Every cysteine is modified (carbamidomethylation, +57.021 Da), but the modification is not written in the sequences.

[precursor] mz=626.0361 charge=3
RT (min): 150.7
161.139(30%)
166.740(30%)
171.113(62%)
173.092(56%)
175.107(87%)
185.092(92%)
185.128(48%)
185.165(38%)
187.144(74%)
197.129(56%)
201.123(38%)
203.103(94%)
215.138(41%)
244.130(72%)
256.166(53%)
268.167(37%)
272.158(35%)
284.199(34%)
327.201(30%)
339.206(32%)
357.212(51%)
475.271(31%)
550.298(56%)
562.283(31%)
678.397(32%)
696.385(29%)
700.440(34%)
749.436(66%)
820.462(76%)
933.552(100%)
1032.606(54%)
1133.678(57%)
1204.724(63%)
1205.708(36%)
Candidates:
* TTLTAAIATVLAAKFGGAAK 90%
Mods: none
Backbone bonds with an ion: 9 of 19
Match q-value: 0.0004
From protein: Elongation factor Tu (tuf1, Q1LI13)
Protein positions: 26-45
What each peak is: y10 = 933.552 | b2 = 203.103 | b2-H2O = 185.092 | a2 = 175.107 | y9 = 820.462 | int(TL-CO) = 187.144 | int(TAA) = 244.130 | y8 = 749.436 | y13 = 1204.724 | y12 = 1133.678 | int(TA) = 173.092 | int(TL-H2O) = 197.129 | y6 = 550.298 | y11 = 1032.606 | int(AAI) = 256.166 | int(LTAA) = 357.212 | int(AI) = 185.128 | int(TL) = 215.138 | y2-NH3 = 201.123 | y3-NH3 = 272.158 | int(VLA) = 284.199 | y7 = 678.397 | int(AAIA) = 327.201

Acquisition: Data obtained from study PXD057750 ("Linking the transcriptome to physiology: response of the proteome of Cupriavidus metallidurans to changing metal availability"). Sample from Cupriavidus metallidurans CH34. Recorded for this sample: medium: Tris-buffered mineral salt medium with sodium gluconate. Digestion of the proteins employed trypsin. The measurements used Orbitrap Exploris 480 as the mass spectrometer and HCD for fragmentation.